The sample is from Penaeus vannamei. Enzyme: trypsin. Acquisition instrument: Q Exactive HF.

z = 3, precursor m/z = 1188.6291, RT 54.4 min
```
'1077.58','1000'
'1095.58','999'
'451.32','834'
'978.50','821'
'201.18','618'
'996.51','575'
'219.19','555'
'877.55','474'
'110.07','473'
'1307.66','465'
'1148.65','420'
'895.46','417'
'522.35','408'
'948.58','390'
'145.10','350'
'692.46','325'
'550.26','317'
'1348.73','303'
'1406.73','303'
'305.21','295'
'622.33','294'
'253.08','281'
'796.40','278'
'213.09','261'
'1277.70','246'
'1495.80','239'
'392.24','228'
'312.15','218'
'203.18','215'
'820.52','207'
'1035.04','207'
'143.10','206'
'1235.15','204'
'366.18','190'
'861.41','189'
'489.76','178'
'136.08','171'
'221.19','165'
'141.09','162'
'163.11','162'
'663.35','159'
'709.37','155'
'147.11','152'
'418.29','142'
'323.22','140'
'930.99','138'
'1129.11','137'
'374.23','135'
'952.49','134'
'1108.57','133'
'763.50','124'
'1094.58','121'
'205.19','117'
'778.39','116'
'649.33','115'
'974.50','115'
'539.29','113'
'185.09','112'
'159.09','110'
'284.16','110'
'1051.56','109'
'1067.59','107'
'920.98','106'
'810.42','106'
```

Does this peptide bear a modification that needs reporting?
Yes, modified as follows: an iTRAQ 8-plex tag on the N-terminus and an iTRAQ 8-plex tag on K30.

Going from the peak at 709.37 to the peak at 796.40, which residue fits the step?
The step is 87.03; serine (S) has residue mass 87.03 and matches it.

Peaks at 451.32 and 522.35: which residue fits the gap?
The residue matching the gap of 71.03 is alanine (A), residue mass 71.04.

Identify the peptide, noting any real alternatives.
(itraq8)-STESSVTVPDVPSIHDLFAEAEAGGAGLAK(itraq8), firm

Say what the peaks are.
| m/z | ion |
|---|---|
| 1077.58 | b8-H2O+ |
| 1095.58 | b8+ |
| 451.32 | y1+ |
| 978.50 | b16++ |
| 996.51 | b7+ |
| 110.07 | H immonium |
| 1307.66 | b10+ |
| 1148.65 | y10+ |
| 895.46 | b6+ |
| 522.35 | y2+ |
| 948.58 | y8+ |
| 692.46 | y4+ |
| 550.26 | int(PSIHD) |
| 1348.73 | y12+ |
| 1406.73 | b11+ |
| 622.33 | b3+ |
| 796.40 | b5+ |
| 213.09 | int(PD) |
| 1277.70 | y11+ |
| 1495.80 | y13+ |
| 392.24 | b1+ |
| 312.15 | int(VPD) |
| 820.52 | y6+ |
| 1035.04 | b17++ |
| 1235.15 | y22++ |
| 366.18 | int(IHD) |
| 663.35 | int(PSIHDL) |
| 709.37 | b4+ |
| 930.99 | y16++ |
| 1129.11 | y20++ |
| 1108.57 | b18++ |
| 763.50 | y5+ |
| 778.39 | b5-H2O+ |
| 185.09 | int(PS) |
| 284.16 | int(VPS) |
| 1067.59 | a8+ |
| 920.98 | b15++ |

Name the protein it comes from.
Hemocyanin (A0A1Y0DT76), residues 536 to 565 (not unique: other genes encoding it, 4).

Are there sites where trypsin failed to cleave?
No missed sites.